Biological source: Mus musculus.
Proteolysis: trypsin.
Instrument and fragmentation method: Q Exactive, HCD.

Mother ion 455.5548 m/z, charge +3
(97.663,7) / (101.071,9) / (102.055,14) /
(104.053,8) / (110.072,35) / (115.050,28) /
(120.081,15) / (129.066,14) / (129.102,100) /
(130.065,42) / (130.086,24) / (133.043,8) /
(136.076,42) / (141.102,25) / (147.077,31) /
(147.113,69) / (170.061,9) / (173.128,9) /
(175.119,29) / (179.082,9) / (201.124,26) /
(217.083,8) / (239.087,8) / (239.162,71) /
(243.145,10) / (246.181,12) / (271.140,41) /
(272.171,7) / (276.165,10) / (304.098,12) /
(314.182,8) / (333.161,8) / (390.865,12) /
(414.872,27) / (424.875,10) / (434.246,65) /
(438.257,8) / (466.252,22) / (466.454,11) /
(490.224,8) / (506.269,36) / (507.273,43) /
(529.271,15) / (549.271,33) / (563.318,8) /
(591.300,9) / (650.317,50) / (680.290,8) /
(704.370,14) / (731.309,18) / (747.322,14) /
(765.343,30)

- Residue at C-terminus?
  Lysine, K.

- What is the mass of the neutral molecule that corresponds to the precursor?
  Take the m/z, subtract 1.00728, multiply what remains by 3, and you get 1363.643 Da.

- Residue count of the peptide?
  Peptide length = 12 residues.

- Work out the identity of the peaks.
  147.11 y1 +K; 246.18 y2 +V; 434.25 y4 +GM; 549.27 y5 +D; 650.32 y6 +T; 765.34 y7 +D; 314.18 b2 +AK(gg); 529.27 b4 +TN; 129.10 y1-H2O; 130.09 y1-NH3; 304.10 internal DGM; 104.05 imm(M)

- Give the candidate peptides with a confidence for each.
  #1 AK(gg)TNADTDGMVK: firm

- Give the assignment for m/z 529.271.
  The signal at m/z 529.271 is annotated b4: the first 4 residues (AKTN), charge 1+.

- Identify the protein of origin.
  Dihydrolipoyl dehydrogenase, mitochondrial (Dld, O08749), residues 429 to 440.